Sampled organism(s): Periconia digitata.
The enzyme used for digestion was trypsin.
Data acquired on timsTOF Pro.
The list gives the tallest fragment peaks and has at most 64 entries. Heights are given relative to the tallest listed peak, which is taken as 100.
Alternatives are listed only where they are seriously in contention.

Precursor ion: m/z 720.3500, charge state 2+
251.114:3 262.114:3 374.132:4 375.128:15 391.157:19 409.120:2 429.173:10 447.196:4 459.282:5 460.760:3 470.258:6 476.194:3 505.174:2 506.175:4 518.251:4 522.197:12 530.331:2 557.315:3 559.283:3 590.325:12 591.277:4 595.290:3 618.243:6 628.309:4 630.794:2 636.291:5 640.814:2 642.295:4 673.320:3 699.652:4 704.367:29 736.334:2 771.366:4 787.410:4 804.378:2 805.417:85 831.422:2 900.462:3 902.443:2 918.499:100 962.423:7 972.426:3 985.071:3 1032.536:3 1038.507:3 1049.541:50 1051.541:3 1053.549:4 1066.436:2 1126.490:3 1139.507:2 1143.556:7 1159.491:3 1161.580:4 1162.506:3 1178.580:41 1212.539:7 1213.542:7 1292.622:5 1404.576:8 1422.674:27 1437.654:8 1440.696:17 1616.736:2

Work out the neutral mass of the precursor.
1438.685 Da, which is the difference m/z − 1.00728 multiplied by 2.

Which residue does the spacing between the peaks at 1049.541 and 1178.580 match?
With a residue mass of 129.043, glutamate (E) matches the gap of 129.039.

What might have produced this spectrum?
{"FNEMLTNMNVVK": 0.99}

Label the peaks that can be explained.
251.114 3 unknown
262.114 3 b2
374.132 4 b3-NH3
375.128 15 int NEM
391.157 19 b3
409.120 2 unknown
429.173 10 unknown
447.196 4 unknown
459.282 5 unknown
460.760 3 unknown
470.258 6 unknown
476.194 3 unknown
505.174 2 b4-NH3
506.175 4 unknown
518.251 4 unknown
522.197 12 b4
530.331 2 unknown
557.315 3 unknown
559.283 3 unknown
590.325 12 y5
591.277 4 unknown
595.290 3 unknown
618.243 6 unknown
628.309 4 unknown
630.794 2 unknown
636.291 5 unknown
640.814 2 unknown
642.295 4 unknown
673.320 3 unknown
699.652 4 unknown
704.367 29 y6
736.334 2 b6
771.366 4 unknown
787.410 4 y7-H2O
804.378 2 unknown
805.417 85 y7
831.422 2 unknown
900.462 3 unknown
902.443 2 unknown
918.499 100 y8
962.423 7 unknown
972.426 3 unknown
985.071 3 unknown
1032.536 3 unknown
1038.507 3 unknown
1049.541 50 y9
1051.541 3 unknown
1053.549 4 unknown
1066.436 2 unknown
1126.490 3 unknown
1139.507 2 unknown
1143.556 7 unknown
1159.491 3 unknown
1161.580 4 unknown
1162.506 3 unknown
1178.580 41 y10
1212.539 7 unknown
1213.542 7 unknown
1292.622 5 y11
1404.576 8 unknown
1422.674 27 unknown
1437.654 8 unknown
1440.696 17 unknown
1616.736 2 unknown

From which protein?
RCC1-like domain-containing protein (PDIGIT_LOCUS13527, A0A9W4UQA8), residues 213 to 224.

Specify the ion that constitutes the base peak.
m/z: 918.499 | Ion: y8 | Description: the last 8 residues (LTNMNVVK), charge 1+

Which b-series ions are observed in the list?
b2, b3, b4 and b6.